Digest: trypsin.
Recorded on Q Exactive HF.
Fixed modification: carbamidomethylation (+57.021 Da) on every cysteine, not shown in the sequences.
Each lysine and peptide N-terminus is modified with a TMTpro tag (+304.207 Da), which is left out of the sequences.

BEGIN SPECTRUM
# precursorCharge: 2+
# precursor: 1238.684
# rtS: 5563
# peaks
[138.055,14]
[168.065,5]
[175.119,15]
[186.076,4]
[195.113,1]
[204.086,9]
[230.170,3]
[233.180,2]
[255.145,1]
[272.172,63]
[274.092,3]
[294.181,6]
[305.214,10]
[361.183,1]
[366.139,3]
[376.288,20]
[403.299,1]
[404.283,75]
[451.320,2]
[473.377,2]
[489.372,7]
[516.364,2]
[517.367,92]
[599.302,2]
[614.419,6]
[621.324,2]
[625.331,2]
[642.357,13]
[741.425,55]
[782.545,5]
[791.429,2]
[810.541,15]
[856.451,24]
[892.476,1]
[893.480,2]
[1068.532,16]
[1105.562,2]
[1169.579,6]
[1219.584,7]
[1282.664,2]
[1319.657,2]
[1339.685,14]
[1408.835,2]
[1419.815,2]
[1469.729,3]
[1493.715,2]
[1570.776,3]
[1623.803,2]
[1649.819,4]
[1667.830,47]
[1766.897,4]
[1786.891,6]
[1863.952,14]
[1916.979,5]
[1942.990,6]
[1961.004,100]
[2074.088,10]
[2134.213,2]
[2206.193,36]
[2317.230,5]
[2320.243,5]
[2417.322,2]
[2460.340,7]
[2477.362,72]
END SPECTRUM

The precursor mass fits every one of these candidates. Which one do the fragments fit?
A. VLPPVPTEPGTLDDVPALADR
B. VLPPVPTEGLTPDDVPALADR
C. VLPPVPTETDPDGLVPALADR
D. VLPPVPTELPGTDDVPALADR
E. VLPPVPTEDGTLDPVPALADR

It is B, VLPPVPTEGLTPDDVPALADR.

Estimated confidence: 99%
Fragment assignments: 175.12 -> y1 | 195.11 -> internal PP | 294.18 -> internal PPV | 305.21 -> cleaved tag | 361.18 -> y3 | 376.29 -> a1 | 404.28 -> b1 | 489.37 -> a2 | 517.37 -> b2 | 599.30 -> internal PTEGLT | 614.42 -> b3 | 621.32 -> internal PPVPTE | 625.33 -> y6-NH3 | 642.36 -> y6 | 741.43 -> y7 | 782.55 -> a5 | 810.54 -> b5 | 856.45 -> y8 | 1068.53 -> y10 | 1169.58 -> y11 | 1282.66 -> y12 | 1339.69 -> y13 | 1408.84 -> b11 | 1942.99 -> y19-NH3